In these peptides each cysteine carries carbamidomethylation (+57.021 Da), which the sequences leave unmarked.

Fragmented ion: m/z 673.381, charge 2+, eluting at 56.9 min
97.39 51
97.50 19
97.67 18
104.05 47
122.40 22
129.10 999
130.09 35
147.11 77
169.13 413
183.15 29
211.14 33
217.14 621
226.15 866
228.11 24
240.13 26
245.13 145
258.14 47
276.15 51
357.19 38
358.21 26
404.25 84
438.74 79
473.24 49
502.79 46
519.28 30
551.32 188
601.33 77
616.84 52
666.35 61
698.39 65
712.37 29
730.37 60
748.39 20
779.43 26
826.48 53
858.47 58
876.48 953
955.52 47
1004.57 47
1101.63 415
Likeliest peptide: IMPKPIFDKEK - near certain, 99%
Monoisotopic mass: 1344.7475 Da
Bonds covered: 10 of 10
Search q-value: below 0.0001
Protein match: Uncharacterized protein (LtaPh_2809900, A0A640KKK0)
Position in protein: 135-145
Organism: Leishmania tarentolae
Neutral mass: 1344.747 Da
Order not fixed by the main ion series: none
Ion assignments: 104.05 [imm M], 129.10 [y1-18], 130.09 [y1-17], 147.11 [y1], 183.15 [internal PI-28], 211.14 [internal PI], 217.14 [a2], 226.15 [internal PK], 245.13 [b2], 258.14 [y2-18], 276.15 [y2], 357.19 [internal MPK], 358.21 [internal PIF], 404.25 [y3], 438.74 [y7^2], 473.24 [internal PIFD], 502.79 [y8^2], 519.28 [y4], 551.32 [y9^2], 601.33 [internal PIFDK], 616.84 [y10^2], 666.35 [y5], 698.39 [internal PKPIFD], 730.37 [internal PIFDKE], 779.43 [y6], 858.47 [y7-18], 876.48 [y7], 1004.57 [y8], 1101.63 [y9]

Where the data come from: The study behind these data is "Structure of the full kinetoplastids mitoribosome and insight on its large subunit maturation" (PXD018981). The study's record names Leishmania tarentolae and Trypanosoma cruzi cruzi. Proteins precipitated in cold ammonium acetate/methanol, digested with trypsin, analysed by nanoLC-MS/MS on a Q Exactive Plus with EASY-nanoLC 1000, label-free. Proteins were subjected to digestion with trypsin. Which fragmentation method? HCD.